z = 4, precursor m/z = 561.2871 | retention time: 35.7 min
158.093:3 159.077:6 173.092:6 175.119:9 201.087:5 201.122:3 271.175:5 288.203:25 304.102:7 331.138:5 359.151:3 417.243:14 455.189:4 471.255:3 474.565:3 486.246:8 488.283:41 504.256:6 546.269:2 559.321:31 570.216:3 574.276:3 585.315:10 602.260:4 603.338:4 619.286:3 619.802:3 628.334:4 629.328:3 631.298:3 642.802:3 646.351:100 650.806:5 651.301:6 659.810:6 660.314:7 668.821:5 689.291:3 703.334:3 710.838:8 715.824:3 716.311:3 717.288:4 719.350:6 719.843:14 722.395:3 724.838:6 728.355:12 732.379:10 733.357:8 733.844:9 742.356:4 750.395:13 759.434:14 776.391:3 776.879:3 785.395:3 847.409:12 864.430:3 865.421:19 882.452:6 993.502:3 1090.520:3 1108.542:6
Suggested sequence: EAFRVFDKDGNGFISAAELR
Match probability: 99%
Formula: C100H152N28O31
Annotated peaks: y(1) 175.119, y(2) 288.203, y(3) 417.243, y(4) 488.283, y(5) 559.321, y(6) 646.351, y(7) 759.434, b(2) 201.087, b(4) 504.256, b(6) 750.395, b(7) 865.421, b(9) 1108.542, b(12)++ 668.821, b(13)++ 742.356, y(1)-NH3 158.093, y(2)-NH3 271.175, y(4)-NH3 471.255, y(6)-H2O 628.334, y(6)-NH3 629.328, b(4)-H2O 486.246, b(5)-H2O 585.315, b(6)-H2O 732.379, b(7)-H2O 847.409, b(9)-H2O 1090.520, b(10)-H2O++ 574.276, b(11)-H2O++ 631.298, b(12)-H2O++ 659.810, b(13)-NH3++ 733.844, a(2) 173.092, a(6) 722.395, internal SA 159.077, internal IS 201.122, b(12)-H2O++ M+1 660.314

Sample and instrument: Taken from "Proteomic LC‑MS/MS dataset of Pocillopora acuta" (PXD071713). The biological source of the sample is Pocillopora acuta. Sample details: material: whole larvae (pool of 10); time: planula larva. enzyme=trypsin. The peptide ions were fragmented by HCD; the mass spectrometer was Q Exactive HF.